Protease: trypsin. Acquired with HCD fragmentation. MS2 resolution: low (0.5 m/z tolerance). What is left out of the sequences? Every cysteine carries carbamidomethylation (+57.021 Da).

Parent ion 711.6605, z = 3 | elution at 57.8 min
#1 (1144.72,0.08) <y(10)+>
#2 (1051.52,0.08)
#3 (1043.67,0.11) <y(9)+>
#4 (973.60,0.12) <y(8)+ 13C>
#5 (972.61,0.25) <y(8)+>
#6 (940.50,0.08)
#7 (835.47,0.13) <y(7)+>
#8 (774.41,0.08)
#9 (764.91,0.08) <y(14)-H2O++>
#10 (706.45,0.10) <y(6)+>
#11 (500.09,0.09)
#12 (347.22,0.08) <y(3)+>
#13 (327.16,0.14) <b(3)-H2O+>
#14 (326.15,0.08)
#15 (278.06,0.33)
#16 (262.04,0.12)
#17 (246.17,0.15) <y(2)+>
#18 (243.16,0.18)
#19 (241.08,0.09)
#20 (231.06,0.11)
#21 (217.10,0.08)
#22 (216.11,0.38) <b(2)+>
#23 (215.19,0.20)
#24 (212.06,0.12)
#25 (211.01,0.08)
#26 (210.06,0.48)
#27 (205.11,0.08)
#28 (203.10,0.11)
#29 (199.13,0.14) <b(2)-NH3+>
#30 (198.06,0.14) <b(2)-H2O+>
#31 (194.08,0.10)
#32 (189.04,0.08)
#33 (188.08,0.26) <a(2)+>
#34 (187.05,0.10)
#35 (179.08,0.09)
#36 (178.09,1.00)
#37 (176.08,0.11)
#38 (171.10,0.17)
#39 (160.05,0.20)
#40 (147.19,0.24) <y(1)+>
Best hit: NTELEEGSETAHEVEMTVK (prob. 99%)
Modified residues: none | Formula: C87H141N23O37S | Error: +0.8 ppm | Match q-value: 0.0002